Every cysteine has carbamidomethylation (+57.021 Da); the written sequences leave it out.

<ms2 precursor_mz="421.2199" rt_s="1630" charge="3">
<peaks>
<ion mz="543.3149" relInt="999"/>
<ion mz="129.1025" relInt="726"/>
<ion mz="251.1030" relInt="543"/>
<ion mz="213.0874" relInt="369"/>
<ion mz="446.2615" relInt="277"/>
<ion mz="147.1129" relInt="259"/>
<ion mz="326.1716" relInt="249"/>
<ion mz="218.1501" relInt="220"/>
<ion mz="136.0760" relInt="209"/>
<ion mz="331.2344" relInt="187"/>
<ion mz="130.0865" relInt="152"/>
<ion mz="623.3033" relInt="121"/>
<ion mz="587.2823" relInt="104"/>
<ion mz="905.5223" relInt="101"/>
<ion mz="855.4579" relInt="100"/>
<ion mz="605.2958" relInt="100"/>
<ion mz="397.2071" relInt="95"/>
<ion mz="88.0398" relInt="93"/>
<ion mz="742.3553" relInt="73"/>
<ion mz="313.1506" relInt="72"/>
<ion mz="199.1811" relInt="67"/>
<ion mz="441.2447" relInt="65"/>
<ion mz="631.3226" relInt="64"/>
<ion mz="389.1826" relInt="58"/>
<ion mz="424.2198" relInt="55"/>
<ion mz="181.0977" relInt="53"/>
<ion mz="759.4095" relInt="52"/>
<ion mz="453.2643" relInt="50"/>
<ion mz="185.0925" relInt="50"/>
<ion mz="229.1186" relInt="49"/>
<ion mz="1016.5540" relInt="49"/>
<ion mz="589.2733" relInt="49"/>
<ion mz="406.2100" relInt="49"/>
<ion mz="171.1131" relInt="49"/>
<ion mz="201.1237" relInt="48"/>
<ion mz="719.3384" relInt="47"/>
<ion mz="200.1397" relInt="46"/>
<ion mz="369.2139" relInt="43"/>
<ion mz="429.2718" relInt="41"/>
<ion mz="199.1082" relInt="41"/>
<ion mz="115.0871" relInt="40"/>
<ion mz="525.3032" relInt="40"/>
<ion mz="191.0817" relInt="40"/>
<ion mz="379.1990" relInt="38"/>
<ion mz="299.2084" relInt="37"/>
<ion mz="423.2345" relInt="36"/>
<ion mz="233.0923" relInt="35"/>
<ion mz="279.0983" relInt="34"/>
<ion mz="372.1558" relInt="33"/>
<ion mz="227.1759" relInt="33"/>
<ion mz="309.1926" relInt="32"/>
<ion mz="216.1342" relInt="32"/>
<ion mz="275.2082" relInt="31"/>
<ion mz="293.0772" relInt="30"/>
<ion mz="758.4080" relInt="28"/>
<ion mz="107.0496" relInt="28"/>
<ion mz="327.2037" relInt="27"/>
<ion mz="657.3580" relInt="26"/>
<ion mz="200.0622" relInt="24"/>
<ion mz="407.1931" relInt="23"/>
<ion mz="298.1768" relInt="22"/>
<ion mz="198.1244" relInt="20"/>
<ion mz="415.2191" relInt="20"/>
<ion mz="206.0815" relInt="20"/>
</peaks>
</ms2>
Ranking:
- DYKPTNPDIAK	near certain
Chemical formula: C56H88N14O19; Calculated monoisotopic mass: 1260.6350 Da; Precursor mass error: +2.3 ppm; Matched intensity: 82%; Cleavages seen: 9 of 10; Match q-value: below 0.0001; Protein: Aldehyde-alcohol dehydrogenase (adhE, A0A0B7H3C5); Protein positions: 861-871; Residues whose order the peaks leave open: D1-Y2
Peak assignments: 147.1129 [y1], 218.1501 [y2], 331.2344 [y3], 446.2615 [y4], 543.3149 [y5], 657.3580 [y6], 758.4080 [y7], 855.4579 [y8], 279.0983 [b2], 407.1931 [b3], 605.2958 [b5], 719.3384 [b6], 129.1025 [y1-H2O], 130.0865 [y1-NH3], 200.1397 [y2-H2O], 201.1237 [y2-NH3], 525.3032 [y5-H2O], 389.1826 [b3-H2O], 587.2823 [b5-H2O], 88.0398 [a1], 251.1030 [a2], 379.1990 [a3], 415.2191 [precursor-H2O+++], 631.3226 [precursor++], 171.1131 [int PT-CO], 181.0977 [int PT-H2O], 185.0925 [int PD-CO], 199.1082 [int PT], 213.0874 [int PD], 229.1186 [int DI], 309.1926 [int KPT-H2O], 313.1506 [int PTN], 326.1716 [int PDI], 327.2037 [int KPT], 397.2071 [int PDIA], 441.2447 [int KPTN], 136.0760 [Y immonium]

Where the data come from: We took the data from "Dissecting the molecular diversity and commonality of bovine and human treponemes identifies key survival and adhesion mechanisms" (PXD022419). Sample details: organism: Treponema phagedenis; material: cell pellet. Proteolysis was carried out with trypsin. Data acquired on Q Exactive.